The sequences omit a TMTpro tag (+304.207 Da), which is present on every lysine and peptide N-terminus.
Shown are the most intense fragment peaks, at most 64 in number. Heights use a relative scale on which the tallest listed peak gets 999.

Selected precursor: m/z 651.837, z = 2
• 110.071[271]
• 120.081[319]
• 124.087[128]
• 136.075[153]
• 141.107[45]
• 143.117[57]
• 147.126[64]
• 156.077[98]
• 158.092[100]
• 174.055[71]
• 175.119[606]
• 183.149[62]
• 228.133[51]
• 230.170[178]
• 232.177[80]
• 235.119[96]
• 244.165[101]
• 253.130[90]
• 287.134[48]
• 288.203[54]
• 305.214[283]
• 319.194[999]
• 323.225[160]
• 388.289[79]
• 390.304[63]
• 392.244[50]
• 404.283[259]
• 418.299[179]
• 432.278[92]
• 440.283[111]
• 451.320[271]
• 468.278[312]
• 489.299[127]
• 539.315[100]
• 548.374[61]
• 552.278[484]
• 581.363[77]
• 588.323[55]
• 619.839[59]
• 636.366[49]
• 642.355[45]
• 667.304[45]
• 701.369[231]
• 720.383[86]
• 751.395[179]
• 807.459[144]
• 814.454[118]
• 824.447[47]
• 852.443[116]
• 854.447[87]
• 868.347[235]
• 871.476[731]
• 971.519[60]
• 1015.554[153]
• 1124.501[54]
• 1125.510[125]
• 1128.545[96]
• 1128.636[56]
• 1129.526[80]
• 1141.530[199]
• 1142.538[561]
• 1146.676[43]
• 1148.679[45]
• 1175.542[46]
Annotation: 120.081: immonium F, 158.092: y1-17, 175.119: y1, 287.134: y2-17, 305.214: cleaved tag, 390.304: a1, 418.299: b1, 552.278: y4, 636.366: b2, 667.304: y5, 751.395: b3, 824.447: a4, 852.443: b4, 868.347: y6-17, 1128.545: b6
Best hit: LW[Dioxidation]DTFER
Confidence in the match: 90%
Modifications: dioxidation on W2
Monoisotopic mass: 1301.6577 Da
Matched intensity: 28%
Backbone bonds with an ion: 5 of 6
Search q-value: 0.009
Protein's organism: Mus musculus

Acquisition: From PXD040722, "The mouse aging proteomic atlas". Material from Mus musculus was analysed. Sample conditions: strain: C57BL/6J; genotype: wild type; mixed in run: ages 6, 15, 24 and 30 months. enzyme=trypsin. Instrument = Orbitrap Fusion Lumos.